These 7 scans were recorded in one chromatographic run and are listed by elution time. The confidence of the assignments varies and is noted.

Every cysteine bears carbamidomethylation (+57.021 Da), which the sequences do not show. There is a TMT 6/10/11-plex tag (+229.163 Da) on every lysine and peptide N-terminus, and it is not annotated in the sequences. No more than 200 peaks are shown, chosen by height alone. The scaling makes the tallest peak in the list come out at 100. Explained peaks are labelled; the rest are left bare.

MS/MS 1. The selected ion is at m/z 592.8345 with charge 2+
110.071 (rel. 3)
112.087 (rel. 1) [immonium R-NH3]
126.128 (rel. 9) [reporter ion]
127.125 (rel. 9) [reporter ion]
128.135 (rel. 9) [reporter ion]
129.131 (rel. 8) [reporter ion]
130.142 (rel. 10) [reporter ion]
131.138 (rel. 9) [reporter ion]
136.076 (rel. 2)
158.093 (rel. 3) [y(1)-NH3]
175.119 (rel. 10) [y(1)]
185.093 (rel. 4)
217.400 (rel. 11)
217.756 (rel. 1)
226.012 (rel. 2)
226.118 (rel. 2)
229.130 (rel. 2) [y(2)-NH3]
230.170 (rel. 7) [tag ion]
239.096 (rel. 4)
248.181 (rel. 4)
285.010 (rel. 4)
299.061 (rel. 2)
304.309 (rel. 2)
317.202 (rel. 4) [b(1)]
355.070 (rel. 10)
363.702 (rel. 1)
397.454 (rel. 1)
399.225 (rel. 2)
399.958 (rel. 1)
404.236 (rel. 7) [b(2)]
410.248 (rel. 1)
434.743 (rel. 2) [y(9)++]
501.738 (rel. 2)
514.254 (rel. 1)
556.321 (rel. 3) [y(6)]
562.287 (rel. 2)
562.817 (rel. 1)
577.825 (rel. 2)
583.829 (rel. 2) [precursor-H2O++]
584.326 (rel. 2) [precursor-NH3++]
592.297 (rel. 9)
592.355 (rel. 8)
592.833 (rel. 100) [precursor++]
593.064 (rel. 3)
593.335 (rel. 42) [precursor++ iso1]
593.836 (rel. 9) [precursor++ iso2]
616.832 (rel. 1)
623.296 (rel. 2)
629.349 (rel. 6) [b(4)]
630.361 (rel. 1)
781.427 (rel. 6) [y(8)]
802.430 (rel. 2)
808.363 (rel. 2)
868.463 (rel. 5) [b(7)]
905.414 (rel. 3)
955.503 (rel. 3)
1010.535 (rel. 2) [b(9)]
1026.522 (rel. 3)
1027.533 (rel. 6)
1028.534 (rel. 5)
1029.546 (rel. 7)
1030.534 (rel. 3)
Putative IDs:
1. SSPQPAAAAR (confidence 70%)
Measured neutral mass: 1183.654 Da

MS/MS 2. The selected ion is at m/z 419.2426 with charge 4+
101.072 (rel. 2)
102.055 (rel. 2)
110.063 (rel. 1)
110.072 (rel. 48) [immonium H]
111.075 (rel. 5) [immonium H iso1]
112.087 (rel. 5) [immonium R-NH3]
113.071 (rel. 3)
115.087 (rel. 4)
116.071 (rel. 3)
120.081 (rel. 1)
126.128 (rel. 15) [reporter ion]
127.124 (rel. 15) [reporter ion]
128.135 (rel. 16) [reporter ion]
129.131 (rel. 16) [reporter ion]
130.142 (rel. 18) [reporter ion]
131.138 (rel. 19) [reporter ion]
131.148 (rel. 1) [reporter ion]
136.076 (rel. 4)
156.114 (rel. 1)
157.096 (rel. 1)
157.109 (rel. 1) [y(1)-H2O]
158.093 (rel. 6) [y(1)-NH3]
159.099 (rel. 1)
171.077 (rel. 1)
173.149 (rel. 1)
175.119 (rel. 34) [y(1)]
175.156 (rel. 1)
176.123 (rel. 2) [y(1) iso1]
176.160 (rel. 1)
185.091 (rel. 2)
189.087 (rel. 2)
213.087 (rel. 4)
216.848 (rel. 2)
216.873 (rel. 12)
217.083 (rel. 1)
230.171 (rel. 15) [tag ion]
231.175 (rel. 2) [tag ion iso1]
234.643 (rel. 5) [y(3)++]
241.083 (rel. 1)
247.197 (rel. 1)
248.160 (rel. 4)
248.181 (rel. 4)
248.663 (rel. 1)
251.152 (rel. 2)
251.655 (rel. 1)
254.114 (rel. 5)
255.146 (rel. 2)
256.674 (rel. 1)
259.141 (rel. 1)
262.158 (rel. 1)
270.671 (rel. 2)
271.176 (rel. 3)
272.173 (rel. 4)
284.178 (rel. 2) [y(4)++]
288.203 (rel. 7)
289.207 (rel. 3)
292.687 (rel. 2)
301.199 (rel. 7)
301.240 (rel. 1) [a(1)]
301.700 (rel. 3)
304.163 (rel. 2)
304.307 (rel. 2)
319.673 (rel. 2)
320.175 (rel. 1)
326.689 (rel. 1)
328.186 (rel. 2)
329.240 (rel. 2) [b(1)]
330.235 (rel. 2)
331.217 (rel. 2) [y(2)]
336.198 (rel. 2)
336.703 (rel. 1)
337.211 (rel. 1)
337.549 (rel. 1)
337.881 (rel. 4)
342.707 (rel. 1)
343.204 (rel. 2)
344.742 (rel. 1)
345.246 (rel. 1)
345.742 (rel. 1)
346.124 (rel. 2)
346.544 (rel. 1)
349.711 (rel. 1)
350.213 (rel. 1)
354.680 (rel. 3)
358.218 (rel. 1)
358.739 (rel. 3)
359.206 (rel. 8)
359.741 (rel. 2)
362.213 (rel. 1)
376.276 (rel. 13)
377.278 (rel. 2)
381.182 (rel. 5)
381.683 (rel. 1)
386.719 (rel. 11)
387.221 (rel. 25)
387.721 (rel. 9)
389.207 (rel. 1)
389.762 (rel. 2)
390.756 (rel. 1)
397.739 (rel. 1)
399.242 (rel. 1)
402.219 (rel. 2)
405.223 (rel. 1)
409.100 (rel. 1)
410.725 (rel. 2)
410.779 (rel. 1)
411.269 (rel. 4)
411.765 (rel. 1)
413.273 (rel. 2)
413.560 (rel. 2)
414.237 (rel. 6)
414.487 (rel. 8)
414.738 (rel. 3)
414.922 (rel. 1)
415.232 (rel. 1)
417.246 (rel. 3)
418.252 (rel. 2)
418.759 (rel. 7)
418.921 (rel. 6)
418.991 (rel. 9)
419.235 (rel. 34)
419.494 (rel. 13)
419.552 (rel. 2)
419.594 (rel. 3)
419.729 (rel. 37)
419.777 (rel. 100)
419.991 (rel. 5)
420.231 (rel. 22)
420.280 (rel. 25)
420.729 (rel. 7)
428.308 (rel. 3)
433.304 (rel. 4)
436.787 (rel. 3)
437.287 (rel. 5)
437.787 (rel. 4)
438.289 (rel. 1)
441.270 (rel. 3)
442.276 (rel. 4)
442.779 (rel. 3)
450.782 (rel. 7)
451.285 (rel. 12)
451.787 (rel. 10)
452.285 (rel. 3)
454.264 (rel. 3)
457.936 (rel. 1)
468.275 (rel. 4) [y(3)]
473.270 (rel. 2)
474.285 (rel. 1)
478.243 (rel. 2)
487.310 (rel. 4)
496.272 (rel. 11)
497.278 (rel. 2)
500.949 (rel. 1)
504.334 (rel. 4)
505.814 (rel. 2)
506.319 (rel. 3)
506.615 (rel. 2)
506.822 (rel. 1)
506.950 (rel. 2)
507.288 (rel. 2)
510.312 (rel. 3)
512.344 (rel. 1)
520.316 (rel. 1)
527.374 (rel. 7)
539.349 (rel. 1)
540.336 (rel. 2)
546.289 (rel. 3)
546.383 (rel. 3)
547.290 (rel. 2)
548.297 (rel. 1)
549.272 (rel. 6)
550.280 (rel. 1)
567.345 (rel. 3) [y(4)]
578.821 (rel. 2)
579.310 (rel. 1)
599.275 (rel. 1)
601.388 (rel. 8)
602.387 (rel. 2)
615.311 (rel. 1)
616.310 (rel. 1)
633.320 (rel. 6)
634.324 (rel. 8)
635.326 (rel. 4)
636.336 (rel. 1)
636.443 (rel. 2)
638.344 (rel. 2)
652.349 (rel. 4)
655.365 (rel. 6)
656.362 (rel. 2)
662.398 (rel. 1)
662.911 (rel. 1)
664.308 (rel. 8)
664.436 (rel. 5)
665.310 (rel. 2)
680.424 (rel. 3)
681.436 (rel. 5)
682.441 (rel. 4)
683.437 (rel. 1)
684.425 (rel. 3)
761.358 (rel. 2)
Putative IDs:
1. VCKM[+15.9949]NVHRR (confidence 45%)
Measured neutral mass: 1672.941 Da

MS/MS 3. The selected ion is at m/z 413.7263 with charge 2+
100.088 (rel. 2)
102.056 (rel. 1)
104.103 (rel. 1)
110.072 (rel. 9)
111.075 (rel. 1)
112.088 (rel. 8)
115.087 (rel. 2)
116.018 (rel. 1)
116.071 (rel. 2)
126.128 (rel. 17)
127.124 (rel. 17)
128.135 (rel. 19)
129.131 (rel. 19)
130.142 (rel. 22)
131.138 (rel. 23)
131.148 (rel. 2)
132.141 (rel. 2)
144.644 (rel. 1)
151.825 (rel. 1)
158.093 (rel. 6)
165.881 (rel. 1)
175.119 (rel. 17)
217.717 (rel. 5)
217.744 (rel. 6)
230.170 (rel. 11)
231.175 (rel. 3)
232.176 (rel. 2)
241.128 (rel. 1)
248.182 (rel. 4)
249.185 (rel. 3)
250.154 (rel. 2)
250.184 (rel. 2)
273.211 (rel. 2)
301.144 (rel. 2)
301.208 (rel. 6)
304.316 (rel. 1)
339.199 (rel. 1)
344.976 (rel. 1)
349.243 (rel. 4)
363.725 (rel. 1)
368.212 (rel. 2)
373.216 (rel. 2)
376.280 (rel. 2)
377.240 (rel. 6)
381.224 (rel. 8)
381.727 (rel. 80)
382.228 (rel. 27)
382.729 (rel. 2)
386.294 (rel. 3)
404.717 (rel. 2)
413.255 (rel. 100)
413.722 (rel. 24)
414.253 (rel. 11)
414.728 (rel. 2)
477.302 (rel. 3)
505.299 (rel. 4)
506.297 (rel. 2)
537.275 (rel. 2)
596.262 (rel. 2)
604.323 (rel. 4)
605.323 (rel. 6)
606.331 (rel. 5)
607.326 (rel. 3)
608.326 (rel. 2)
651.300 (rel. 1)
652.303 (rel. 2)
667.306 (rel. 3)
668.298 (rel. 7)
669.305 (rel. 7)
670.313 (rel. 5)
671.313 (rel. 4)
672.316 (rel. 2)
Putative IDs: not identified
Measured neutral mass: 825.438 Da

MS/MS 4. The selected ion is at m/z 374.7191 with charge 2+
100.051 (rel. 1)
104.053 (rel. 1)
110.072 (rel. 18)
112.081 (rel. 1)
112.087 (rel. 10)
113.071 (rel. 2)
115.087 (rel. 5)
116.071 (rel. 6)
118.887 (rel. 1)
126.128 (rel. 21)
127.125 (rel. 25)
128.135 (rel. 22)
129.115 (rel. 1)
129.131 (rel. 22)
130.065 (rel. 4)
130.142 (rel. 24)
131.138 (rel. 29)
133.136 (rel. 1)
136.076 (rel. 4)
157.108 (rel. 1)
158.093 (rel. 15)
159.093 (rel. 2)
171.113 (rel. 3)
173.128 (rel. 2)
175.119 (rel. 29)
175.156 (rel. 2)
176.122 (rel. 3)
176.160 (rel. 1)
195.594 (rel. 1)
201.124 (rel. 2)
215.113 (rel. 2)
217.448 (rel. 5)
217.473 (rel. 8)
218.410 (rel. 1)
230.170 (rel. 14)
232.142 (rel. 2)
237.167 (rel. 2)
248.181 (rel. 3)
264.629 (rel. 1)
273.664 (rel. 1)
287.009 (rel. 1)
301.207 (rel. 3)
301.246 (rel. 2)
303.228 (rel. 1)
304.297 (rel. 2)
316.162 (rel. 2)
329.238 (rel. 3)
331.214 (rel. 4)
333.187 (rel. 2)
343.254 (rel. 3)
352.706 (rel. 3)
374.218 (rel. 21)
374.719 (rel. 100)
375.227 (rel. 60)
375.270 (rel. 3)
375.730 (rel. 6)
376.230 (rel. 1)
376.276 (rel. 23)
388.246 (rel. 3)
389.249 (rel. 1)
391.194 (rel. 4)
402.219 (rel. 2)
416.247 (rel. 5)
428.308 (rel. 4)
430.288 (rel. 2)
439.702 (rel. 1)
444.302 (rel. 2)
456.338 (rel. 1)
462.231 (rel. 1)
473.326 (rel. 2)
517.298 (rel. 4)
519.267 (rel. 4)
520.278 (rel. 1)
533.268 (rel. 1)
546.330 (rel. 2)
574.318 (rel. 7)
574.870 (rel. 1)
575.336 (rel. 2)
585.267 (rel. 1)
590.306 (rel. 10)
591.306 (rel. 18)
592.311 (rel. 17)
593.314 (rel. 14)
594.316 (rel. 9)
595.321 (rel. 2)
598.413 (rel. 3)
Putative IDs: unassigned
Measured neutral mass: 747.424 Da

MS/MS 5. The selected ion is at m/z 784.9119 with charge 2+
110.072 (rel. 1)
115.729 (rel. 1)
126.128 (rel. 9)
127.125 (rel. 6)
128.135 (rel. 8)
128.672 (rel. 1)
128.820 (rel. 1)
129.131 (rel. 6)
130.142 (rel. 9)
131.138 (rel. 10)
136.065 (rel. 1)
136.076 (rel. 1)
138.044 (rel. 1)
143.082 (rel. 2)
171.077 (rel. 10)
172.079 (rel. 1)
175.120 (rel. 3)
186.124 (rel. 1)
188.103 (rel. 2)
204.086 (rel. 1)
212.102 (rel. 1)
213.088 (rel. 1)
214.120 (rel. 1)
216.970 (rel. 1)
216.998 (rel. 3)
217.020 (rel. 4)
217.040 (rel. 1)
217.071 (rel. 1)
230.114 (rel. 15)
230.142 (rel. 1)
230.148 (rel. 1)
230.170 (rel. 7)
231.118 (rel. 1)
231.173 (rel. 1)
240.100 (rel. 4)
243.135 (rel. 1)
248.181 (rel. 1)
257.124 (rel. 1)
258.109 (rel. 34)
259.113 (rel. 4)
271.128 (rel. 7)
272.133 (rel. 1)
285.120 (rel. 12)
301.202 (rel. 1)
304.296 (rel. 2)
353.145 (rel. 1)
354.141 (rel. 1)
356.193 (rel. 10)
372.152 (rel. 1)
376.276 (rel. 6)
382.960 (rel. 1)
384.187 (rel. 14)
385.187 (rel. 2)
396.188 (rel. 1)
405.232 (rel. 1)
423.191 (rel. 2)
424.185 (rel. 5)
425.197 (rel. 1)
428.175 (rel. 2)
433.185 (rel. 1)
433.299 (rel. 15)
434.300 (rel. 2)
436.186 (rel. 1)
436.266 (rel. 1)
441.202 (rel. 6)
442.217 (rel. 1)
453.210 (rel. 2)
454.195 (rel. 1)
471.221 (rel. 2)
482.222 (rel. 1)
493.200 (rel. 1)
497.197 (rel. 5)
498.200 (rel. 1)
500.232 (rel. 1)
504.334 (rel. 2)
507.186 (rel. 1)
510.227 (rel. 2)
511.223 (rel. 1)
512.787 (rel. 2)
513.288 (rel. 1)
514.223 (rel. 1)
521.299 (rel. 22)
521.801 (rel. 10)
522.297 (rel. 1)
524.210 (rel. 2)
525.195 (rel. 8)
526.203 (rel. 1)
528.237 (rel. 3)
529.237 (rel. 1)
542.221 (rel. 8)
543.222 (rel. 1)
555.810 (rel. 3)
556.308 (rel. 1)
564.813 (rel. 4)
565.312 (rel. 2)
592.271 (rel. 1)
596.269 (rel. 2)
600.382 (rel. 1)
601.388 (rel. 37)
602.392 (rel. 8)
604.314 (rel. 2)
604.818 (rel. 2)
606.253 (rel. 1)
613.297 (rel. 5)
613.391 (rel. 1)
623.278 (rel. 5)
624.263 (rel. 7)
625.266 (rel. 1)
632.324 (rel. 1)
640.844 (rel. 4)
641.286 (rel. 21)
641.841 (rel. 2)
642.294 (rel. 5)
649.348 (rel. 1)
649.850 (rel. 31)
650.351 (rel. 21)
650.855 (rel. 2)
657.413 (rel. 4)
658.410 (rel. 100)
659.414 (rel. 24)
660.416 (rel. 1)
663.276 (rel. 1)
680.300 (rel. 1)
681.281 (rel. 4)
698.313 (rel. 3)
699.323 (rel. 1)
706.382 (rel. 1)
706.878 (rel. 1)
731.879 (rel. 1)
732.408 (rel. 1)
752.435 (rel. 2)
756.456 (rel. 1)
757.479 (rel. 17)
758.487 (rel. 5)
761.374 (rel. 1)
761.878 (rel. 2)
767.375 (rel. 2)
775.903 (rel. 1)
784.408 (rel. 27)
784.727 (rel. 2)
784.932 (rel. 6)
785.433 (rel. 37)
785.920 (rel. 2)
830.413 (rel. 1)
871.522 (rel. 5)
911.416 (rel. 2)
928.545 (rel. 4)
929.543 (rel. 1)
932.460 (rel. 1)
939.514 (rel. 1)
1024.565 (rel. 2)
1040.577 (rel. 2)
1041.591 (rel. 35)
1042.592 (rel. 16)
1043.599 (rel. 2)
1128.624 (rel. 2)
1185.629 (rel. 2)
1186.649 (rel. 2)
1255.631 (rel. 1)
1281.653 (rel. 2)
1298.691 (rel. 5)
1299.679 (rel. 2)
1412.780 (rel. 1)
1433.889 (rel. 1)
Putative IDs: no reliable match
Measured neutral mass: 1567.809 Da

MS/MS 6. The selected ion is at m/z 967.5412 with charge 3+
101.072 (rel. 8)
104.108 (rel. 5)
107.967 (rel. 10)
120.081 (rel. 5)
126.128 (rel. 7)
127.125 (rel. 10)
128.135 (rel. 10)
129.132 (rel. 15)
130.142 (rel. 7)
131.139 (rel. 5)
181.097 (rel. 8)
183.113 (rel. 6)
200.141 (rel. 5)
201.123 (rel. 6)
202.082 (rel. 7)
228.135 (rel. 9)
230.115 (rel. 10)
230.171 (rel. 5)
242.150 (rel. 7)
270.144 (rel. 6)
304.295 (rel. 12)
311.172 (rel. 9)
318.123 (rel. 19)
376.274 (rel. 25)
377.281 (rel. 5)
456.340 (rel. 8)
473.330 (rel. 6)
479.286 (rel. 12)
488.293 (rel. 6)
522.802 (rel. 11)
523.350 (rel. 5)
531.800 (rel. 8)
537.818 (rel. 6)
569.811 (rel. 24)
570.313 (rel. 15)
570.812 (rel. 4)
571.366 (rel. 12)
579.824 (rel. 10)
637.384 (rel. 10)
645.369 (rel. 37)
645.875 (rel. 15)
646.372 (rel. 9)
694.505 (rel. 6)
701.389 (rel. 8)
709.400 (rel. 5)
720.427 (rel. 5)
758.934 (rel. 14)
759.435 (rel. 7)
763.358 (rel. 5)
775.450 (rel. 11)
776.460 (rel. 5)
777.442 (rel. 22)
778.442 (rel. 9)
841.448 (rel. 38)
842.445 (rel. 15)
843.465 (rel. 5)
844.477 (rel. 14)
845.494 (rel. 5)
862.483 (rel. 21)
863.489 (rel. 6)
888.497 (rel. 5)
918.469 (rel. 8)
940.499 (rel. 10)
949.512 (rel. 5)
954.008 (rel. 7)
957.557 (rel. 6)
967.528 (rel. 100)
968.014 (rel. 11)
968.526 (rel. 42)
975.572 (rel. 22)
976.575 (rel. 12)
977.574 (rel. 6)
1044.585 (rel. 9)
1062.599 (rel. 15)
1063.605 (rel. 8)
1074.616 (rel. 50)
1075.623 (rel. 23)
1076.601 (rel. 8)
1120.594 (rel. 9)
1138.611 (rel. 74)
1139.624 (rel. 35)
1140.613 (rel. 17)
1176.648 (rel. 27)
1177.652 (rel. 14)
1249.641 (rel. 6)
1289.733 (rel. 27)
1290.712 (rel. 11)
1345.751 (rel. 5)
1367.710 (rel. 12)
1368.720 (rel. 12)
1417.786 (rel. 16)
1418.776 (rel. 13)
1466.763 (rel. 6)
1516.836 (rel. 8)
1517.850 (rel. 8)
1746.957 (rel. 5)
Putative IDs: no reliable match
Measured neutral mass: 2899.602 Da

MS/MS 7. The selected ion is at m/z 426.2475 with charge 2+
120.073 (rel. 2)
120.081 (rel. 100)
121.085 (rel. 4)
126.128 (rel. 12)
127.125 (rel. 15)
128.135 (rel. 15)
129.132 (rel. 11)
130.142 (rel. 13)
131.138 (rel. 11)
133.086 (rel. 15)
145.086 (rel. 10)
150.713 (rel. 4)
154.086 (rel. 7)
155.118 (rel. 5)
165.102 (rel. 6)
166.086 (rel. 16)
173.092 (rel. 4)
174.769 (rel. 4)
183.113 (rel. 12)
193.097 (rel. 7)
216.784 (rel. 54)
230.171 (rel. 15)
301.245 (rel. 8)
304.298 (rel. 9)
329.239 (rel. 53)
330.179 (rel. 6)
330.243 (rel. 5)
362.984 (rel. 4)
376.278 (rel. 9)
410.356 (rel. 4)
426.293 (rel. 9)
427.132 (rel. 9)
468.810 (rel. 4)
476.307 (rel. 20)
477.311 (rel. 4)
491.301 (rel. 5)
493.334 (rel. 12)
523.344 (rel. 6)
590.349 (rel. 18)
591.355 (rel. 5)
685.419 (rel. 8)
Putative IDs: none found
Measured neutral mass: 850.480 Da

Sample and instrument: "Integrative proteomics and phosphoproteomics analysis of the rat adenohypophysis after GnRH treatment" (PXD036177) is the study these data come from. Species sampled: Rattus norvegicus. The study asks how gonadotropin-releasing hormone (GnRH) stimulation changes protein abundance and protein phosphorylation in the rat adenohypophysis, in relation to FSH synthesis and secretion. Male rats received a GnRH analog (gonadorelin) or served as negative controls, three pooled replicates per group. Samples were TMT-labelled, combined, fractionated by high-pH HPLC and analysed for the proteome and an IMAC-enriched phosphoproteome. Conditions of this sample: material: adenohypophysis; multiplexed conditions: negative control and GnRH (gonadorelin) treated. Protease used: trypsin. Instrument: Q Exactive HF (fragmentation by HCD).